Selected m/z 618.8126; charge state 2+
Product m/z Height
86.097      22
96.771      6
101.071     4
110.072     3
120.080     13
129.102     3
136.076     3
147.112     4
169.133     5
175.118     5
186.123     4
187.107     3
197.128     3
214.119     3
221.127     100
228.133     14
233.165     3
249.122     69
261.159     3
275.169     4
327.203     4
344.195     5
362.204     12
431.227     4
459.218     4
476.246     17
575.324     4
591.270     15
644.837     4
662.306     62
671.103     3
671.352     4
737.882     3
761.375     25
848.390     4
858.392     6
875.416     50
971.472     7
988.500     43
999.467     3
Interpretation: TFLNVADNSGAK (prob. 99%)
Chemical formula: C53H85N15O19
Calculated monoisotopic mass: 1235.6146 Da
Precursor error: -3.2 ppm
Intensity explained: 90%
Bond coverage: 9 of 11
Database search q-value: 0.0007
Cleavage: one end was not made by the enzyme
Peak labels: Imm-L/I = 86.097, Imm-F = 120.080, y1-H2O = 129.102, y1 = 147.112, internal NV-CO = 186.123, internal NV = 214.119, a2 = 221.127, internal LN = 228.133, internal FL-CO = 233.165, b2 = 249.122, internal FL = 261.159, y3 = 275.169, internal LNV = 327.203, b3-H2O = 344.195, b3 = 362.204, b4-NH3 = 459.218, b4 = 476.246, b5 = 575.324, y6 = 591.270, y7 = 662.306, b7 = 761.375, b8-NH3 = 858.392, b8 = 875.416, y10-NH3 = 971.472, y10 = 988.500

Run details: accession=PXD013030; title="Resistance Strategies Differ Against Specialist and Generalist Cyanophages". Conditions of this sample: organism: Synechococcus; treatment: cyanophage infection. The enzyme used for digestion was trypsin. Data were collected with HCD fragmentation on Q Exactive.